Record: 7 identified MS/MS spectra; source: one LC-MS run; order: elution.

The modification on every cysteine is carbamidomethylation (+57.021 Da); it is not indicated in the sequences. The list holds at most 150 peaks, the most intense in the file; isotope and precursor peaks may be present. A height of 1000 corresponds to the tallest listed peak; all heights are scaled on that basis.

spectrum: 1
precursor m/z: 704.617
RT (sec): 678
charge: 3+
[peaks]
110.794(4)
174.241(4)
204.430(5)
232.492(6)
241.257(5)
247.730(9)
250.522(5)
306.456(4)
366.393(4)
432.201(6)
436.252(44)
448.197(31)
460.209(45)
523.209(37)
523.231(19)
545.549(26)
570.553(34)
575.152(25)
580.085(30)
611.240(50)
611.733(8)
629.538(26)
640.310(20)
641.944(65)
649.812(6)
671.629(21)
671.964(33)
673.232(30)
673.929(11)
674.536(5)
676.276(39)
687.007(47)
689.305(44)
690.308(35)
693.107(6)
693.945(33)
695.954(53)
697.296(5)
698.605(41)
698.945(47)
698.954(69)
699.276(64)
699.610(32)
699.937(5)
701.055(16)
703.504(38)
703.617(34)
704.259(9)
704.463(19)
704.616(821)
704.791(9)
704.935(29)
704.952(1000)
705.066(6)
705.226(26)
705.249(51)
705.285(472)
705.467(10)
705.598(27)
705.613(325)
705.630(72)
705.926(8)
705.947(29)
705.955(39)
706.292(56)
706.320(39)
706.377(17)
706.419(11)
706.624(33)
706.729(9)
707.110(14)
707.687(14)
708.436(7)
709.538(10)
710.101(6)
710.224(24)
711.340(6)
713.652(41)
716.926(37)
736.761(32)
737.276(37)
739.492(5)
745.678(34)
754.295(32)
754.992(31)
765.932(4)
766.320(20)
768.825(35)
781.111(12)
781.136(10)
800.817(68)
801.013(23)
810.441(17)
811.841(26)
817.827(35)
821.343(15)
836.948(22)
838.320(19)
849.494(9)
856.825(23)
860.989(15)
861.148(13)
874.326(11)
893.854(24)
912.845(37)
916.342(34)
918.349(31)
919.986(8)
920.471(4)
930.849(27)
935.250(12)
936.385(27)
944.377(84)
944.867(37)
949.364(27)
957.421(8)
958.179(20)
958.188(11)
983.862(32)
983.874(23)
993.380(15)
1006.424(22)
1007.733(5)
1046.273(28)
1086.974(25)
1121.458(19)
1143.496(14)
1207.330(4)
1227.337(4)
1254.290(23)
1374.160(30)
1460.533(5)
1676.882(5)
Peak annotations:
precursor+++ 13C: 704.952
precursor+++: 704.616
y15++: 944.377
precursor-NH3+++: 698.954
y12++: 800.817
precursor-H2O+++ 13C2: 699.276
b10-H2O++: 611.240
precursor-H2O+++ 13C: 698.945
precursor-H2O+++: 698.605
b13++: 817.827
precursor-H3PO4+++: 671.964
precursor-H2O+++ 13C3: 699.610
y11++: 736.761
y14++: 893.854
y13-NH3++: 856.825
b6: 640.310
b10-NH3++: 611.733
Candidates:
1. SHTGEKPY(+79.97)VCEHEGCNK, 90%
PTMs: phosphorylation on Y8
Share of listed intensity explained: 43%
Bond coverage: 5 of 16
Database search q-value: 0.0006

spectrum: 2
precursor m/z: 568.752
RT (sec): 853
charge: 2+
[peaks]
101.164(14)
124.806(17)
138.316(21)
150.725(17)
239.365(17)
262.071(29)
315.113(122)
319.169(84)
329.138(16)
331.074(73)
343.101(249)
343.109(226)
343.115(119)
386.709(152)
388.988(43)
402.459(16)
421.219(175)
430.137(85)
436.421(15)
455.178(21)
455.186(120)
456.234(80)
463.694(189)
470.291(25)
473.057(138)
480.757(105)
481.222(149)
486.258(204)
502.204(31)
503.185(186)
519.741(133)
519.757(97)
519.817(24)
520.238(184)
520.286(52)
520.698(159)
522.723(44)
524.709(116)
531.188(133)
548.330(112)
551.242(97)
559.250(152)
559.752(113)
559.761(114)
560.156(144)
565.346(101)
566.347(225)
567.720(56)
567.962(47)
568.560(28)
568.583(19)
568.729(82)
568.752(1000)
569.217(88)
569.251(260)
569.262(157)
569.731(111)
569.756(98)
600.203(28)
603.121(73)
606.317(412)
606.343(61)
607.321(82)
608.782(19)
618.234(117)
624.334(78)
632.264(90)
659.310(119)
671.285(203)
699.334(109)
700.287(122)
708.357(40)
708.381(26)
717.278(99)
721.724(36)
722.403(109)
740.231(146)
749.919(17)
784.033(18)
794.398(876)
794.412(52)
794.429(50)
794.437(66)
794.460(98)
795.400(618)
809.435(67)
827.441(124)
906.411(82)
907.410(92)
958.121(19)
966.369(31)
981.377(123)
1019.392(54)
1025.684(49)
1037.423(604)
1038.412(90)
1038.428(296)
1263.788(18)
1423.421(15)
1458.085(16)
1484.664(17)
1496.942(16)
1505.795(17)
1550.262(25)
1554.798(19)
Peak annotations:
precursor++: 568.752
y8: 794.398
y9: 1037.423
y6: 606.317
y9 13C: 1038.428
precursor++ 13C: 569.251
b2: 343.109
a4: 503.185
b4: 531.188
a2: 315.113
b6: 717.278
precursor++ 13C2: 569.756
precursor-H3PO4++: 519.757
b3: 430.137
y3: 319.169
y6 13C: 607.321
b5-H2O: 600.203
Candidates:
1. VY(+79.97)STSVTGSR, 99%
PTMs: phosphorylation on Y2
Share of listed intensity explained: 38%
Bond coverage: 6 of 9
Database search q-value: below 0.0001
Protein: SH3 domain-binding glutamic acid-rich-like protein 3 (SH3BGRL3, Q9H299)

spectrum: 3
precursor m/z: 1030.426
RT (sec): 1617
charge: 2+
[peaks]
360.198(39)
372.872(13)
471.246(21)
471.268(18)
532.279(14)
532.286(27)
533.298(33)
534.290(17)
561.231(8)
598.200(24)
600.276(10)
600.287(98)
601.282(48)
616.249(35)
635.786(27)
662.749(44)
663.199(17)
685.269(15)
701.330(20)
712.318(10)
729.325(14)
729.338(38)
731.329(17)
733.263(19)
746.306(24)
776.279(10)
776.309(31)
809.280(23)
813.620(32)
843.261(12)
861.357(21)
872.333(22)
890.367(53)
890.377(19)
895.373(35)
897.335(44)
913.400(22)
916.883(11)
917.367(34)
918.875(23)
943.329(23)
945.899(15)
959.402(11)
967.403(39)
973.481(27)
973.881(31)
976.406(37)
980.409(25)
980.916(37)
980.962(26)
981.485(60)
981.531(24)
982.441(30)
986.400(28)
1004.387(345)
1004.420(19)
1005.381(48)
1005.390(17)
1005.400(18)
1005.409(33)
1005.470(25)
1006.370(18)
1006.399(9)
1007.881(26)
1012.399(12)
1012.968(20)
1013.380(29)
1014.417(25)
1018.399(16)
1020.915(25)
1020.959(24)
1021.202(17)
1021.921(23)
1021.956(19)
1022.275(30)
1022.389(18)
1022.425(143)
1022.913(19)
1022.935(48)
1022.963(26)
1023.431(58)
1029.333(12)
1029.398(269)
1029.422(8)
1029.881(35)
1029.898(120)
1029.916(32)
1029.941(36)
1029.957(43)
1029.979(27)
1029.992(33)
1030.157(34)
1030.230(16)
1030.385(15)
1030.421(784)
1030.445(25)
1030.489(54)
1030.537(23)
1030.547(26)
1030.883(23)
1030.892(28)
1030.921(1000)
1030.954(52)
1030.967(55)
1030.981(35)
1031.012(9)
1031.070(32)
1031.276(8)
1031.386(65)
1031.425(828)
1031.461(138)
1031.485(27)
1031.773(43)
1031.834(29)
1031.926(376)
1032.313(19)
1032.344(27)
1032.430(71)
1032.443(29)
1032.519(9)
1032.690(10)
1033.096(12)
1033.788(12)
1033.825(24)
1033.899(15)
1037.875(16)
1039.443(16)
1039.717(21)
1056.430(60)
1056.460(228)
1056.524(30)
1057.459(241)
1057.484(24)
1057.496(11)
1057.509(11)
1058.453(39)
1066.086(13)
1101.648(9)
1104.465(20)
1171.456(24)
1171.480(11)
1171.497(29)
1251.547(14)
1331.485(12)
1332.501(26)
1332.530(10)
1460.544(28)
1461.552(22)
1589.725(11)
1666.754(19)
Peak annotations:
precursor++: 1030.421
b8: 1004.387
y9 13C: 1057.459
y9: 1056.460
b5: 600.287
y3: 360.198
y16++: 973.881
y12: 1460.544
y5: 532.286
y12 13C: 1461.552
b4: 471.246
b8 13C: 1005.390
y9-NH3: 1039.443
b6: 729.325
y11: 1331.485
y8: 959.402
y10: 1171.480
Candidates:
1. IDLEEECDPPSY(+79.97)TAGQR, 90%
2. IDLEEECDPPS(+79.97)YTAGQR, 5%
PTMs: phosphorylation on Y12
Share of listed intensity explained: 24%
Bond coverage: 9 of 16
Protein: Transcription factor IIIB 90 kDa subunit (BRF1, Q92994)

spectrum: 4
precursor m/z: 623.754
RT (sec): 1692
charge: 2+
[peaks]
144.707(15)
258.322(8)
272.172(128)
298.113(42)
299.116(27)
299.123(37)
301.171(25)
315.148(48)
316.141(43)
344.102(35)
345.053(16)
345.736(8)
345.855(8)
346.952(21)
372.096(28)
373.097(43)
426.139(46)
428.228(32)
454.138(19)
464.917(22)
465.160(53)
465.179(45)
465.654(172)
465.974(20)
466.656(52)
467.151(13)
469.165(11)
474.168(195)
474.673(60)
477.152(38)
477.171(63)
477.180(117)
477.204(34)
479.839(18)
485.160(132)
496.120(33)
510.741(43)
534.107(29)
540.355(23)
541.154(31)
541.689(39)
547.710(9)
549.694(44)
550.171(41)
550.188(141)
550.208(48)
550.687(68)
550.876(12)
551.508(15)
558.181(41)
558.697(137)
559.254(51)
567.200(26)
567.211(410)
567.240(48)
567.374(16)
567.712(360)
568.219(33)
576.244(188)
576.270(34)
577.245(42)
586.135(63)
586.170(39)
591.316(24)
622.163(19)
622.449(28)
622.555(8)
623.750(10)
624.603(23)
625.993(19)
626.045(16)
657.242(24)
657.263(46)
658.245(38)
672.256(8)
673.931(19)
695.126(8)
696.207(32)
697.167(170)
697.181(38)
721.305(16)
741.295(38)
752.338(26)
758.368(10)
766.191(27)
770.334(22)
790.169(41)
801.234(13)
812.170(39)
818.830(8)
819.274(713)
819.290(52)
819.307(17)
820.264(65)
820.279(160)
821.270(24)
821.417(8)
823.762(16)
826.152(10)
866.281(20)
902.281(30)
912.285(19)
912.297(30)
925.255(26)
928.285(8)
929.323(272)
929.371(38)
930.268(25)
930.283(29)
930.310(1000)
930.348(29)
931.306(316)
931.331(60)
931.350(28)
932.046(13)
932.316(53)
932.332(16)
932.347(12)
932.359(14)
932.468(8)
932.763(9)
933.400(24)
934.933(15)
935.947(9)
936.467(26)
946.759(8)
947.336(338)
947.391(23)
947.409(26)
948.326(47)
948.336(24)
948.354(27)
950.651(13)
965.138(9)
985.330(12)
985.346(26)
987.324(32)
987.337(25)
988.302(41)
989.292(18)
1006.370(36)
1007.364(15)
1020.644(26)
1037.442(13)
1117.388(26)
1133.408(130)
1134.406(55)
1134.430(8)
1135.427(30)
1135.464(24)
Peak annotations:
y6-NH3: 930.310
y5: 819.274
y7++: 567.211
y7++ 13C: 567.712
y6: 947.336
y6-NH3 13C: 931.306
y6-H2O: 929.323
y6++: 474.168
y4: 576.244
y6-NH3++: 465.654
y7-NH3++: 558.697
y7: 1133.408
a2: 272.172
y3: 477.171
internal Y(+79.97)VY(+79.97): 586.135
y6++ 13C: 474.673
y7 13C: 1134.406
y6-H2O++: 465.160
internal WQ: 315.148
y4 13C: 577.245
internal QY(+79.97)-CO: 344.102
y7++ 13C2: 568.219
b3: 428.228
internal QY(+79.97): 372.096
internal WQY(+79.97)V: 657.242
b5: 770.334
precursor++: 623.750
Candidates:
1. IWQY(+79.97)VY(+79.97)SK, 98%
PTMs: phosphorylation on Y4 and phosphorylation on Y6
Share of listed intensity explained: 56%
Bond coverage: 5 of 7

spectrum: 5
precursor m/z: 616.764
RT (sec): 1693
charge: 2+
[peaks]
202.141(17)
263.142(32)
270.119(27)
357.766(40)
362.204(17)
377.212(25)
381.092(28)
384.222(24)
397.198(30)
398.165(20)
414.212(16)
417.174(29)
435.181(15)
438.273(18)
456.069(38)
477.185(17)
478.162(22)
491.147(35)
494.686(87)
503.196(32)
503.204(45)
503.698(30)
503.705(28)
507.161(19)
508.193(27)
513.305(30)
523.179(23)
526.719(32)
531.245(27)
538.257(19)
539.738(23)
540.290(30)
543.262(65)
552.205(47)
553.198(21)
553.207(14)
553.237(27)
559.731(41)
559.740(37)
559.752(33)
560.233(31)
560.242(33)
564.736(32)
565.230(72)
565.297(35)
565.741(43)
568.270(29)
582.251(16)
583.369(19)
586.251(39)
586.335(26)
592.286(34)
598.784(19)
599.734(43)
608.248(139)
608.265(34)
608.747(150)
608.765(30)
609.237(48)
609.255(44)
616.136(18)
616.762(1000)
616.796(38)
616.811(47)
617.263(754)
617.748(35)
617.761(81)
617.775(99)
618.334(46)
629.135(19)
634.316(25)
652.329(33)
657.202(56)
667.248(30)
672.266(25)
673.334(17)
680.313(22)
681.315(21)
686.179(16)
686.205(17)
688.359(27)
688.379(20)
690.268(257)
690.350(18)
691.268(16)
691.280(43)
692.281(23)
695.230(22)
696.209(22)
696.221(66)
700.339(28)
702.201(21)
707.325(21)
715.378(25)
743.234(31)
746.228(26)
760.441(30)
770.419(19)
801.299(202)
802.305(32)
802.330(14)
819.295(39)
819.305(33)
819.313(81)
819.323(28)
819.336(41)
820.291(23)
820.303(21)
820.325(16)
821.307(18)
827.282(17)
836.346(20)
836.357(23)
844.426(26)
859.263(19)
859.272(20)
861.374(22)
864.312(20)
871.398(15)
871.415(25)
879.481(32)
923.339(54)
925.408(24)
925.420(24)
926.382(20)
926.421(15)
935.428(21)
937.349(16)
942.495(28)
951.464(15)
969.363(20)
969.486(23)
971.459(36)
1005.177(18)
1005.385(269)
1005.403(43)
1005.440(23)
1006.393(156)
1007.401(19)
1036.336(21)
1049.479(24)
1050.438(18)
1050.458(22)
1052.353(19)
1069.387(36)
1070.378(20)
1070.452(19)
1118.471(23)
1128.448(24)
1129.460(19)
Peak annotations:
precursor++: 616.762
precursor++ 13C: 617.263
y6: 1005.385
y4: 690.268
y5-H2O: 801.299
y6 13C: 1006.393
precursor-NH3++ 13C: 608.747
precursor-NH3++: 608.248
y6-NH3++: 494.686
precursor++ 13C2: 617.761
internal WEHY(+79.97): 696.221
b4: 543.262
b6: 923.339
y7++: 559.740
b7-NH3: 1069.387
y7++ 13C: 560.242
y5: 819.305
y6++: 503.196
y5-H2O 13C: 802.305
y6++ 13C: 503.698
y7: 1118.471
b5: 680.313
y3: 553.198
y6 13C2: 1007.401
y4 13C: 691.268
b3: 414.212
Candidates:
1. NLWEHY(+79.97)YK, 95%
PTMs: phosphorylation on Y6
Share of listed intensity explained: 51%
Bond coverage: 6 of 7
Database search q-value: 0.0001
Protein: ADP-ribosylation factor-like protein 6 (ARL6, Q9H0F7)

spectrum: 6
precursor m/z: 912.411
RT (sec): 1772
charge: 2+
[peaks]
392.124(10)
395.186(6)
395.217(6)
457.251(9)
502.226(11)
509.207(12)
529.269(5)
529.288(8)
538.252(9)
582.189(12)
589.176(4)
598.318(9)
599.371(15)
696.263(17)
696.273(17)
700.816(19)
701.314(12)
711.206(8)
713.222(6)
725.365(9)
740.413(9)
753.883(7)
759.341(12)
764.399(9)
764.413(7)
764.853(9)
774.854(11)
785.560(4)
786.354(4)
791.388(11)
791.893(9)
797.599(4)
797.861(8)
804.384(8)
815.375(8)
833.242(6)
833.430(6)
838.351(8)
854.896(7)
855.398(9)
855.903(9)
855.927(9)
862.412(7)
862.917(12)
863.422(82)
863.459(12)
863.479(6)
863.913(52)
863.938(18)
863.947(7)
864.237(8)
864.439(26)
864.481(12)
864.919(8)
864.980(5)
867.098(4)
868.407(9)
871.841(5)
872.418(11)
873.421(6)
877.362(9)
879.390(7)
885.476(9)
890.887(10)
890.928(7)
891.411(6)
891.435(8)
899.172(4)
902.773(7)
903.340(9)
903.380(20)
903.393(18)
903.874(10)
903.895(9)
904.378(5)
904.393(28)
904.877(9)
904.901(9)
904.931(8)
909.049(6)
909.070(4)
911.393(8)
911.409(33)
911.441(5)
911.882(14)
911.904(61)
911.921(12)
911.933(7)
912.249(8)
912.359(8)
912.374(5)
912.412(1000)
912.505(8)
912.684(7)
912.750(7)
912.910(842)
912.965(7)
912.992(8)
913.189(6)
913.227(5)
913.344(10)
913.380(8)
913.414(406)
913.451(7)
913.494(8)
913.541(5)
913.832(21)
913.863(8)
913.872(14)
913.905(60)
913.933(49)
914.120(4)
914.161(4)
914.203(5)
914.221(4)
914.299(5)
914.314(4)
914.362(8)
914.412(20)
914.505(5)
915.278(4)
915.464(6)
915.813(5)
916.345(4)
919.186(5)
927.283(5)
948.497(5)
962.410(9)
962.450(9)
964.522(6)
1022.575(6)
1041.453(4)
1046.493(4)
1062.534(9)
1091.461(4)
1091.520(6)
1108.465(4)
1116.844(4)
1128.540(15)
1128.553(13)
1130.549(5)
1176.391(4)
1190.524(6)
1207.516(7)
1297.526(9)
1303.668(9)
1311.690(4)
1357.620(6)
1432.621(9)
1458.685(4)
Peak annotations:
precursor++: 912.412
precursor-H3PO4++: 863.422
precursor-H2O++: 903.393
b6: 696.273
y10: 1128.540
y15++ 13C2: 855.903
y4: 457.251
y15++ 13C: 855.398
precursor-H2O++ 13C: 903.895
y15++: 854.896
b11: 1207.516
b11-NH3: 1190.524
b5: 529.269
b10: 1108.465
y7-NH3: 786.354
Candidates:
1. DSGRLS(+79.97)PDLSVCGQPR, 85%
PTMs: phosphorylation on S6
Share of listed intensity explained: 32%
Bond coverage: 6 of 15
Protein: Serine/threonine-protein kinase haspin (HASPIN, Q8TF76)

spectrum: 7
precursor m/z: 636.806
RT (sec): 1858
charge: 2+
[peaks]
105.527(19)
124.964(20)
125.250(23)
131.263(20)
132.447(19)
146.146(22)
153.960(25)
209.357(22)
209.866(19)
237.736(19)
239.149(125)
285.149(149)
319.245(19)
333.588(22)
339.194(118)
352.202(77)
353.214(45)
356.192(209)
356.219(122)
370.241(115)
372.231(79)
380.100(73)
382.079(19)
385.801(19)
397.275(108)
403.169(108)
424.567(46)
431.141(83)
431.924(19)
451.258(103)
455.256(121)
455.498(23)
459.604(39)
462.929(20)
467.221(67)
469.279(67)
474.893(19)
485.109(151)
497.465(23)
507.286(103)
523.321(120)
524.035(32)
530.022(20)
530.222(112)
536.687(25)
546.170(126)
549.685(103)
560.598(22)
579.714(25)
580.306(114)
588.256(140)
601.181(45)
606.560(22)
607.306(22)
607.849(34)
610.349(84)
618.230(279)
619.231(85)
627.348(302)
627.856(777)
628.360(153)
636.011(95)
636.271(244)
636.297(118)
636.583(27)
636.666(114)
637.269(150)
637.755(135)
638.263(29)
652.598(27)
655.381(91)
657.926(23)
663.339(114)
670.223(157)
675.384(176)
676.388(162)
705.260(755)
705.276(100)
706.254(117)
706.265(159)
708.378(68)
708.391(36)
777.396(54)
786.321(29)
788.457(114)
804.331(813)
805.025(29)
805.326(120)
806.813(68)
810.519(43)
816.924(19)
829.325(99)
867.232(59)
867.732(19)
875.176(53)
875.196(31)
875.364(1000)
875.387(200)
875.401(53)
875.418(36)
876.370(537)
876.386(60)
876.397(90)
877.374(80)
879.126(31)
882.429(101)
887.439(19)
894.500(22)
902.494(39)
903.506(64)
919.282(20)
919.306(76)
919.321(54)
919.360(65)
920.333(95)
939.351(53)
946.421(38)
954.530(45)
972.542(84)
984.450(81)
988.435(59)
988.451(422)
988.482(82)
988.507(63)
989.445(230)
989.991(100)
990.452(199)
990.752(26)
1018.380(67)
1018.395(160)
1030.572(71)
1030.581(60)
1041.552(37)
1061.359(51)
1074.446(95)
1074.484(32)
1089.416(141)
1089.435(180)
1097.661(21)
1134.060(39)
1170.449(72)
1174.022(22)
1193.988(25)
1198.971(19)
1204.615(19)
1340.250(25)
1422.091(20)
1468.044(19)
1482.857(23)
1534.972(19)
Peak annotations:
y7: 875.364
y6: 804.331
y5: 705.260
y8: 988.451
y4: 618.230
y8 13C: 989.445
y8 13C2: 990.452
y5 13C: 706.265
b8: 655.381
y4 13C: 619.231
b6: 469.279
y6-H2O: 786.321
Candidates:
1. GGGIIAVSY(+79.97)EAR, 90%
PTMs: phosphorylation on Y9
Share of listed intensity explained: 28%
Bond coverage: 5 of 11
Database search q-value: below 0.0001
Protein: DNA polymerase eta (POLH, Q9Y253)

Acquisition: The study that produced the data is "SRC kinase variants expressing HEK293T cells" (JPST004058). Source organism: Homo sapiens. Sample details: strain: HEK293T; material: cell lysate; extract: TiO2 phosphopeptide enrichment. Cleaved with trypsin.